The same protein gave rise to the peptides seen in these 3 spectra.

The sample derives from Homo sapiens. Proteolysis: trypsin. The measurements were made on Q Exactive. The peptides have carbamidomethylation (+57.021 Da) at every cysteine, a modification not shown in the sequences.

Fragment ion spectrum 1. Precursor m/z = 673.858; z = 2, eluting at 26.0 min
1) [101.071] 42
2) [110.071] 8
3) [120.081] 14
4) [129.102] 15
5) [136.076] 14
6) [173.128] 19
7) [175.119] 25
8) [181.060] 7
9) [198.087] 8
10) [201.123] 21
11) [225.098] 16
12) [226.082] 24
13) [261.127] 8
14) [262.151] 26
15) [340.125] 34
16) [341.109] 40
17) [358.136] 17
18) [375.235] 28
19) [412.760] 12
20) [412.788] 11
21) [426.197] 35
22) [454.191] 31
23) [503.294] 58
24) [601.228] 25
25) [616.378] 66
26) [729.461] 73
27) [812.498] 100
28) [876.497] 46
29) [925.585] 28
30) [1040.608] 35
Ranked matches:
#1 QNDIM(ox)LLQLSR [confident]
What each peak is: [(812.50, "y7-CH4SO"), (729.46, "y6"), (616.38, "y5"), (503.29, "y4"), (876.50, "y7"), (101.07, "a1"), (341.11, "b3-NH3"), (1040.61, "y9-CH4SO"), (340.13, "b3-H2O"), (454.19, "b4-NH3"), (925.59, "y8-CH4SO"), (375.24, "y3"), (262.15, "y2"), (601.23, "b5-NH3"), (175.12, "y1"), (226.08, "b2-NH3"), (201.12, "LS internal"), (173.13, "LS-CO internal"), (358.14, "b3"), (225.10, "b2-H2O"), (261.13, "IM(ox) internal")]

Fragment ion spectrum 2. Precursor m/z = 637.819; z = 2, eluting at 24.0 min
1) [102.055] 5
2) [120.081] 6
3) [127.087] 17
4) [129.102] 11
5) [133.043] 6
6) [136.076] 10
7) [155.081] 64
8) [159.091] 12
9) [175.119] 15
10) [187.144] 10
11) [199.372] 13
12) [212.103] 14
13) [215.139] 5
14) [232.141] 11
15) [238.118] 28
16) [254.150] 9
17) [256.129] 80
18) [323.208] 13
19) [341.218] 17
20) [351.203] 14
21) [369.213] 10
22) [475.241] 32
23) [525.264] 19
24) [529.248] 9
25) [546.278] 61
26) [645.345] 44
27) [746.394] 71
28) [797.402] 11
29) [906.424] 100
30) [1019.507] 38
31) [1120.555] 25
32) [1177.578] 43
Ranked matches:
#1 PGTLCTVAGWGR [confident]
What each peak is: [(906.42, "y8"), (256.13, "b3"), (746.39, "y7"), (155.08, "b2"), (546.28, "y5"), (645.35, "y6"), (1177.58, "y11"), (1019.51, "y9"), (475.24, "y4"), (238.12, "b3-H2O"), (1120.56, "y10"), (341.22, "a4"), (127.09, "a2"), (175.12, "y1"), (351.20, "b4-H2O"), (159.09, "imm. W"), (232.14, "y2"), (187.14, "TL-CO internal"), (369.21, "b4"), (529.25, "b5"), (133.04, "imm. C(cam)"), (215.14, "TL internal")]

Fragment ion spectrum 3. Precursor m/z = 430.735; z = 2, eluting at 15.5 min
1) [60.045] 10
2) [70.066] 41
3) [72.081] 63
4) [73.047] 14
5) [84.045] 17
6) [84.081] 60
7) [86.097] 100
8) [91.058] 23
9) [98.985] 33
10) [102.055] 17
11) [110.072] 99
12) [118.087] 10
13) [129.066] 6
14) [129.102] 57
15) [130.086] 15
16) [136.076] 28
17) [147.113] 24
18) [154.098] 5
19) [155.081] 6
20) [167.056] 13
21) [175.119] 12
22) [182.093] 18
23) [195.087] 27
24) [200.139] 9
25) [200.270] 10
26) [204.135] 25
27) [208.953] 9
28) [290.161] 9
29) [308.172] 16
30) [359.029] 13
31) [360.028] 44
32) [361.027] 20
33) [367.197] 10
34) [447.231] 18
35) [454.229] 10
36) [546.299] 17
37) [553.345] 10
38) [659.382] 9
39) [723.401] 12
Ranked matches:
#1 HGIVSYGK [confident]
What each peak is: [(86.10, "imm. L/I"), (110.07, "imm. H"), (72.08, "imm. V"), (84.08, "imm. K-NH3"), (129.10, "y1-H2O"), (136.08, "imm. Y"), (195.09, "b2"), (204.14, "y2"), (147.11, "y1"), (308.17, "b3"), (130.09, "y1-NH3"), (723.40, "y7"), (60.05, "imm. S"), (454.23, "y4"), (367.20, "y3"), (290.16, "b3-H2O")]

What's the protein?
Cathepsin G (CTSG, P08311).

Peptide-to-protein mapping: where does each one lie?
QNDIMLLQLSR (106-116), PGTLCTVAGWGR (138-149), HGIVSYGK (212-219).

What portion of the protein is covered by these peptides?
12%, that is 31 of 255 residues.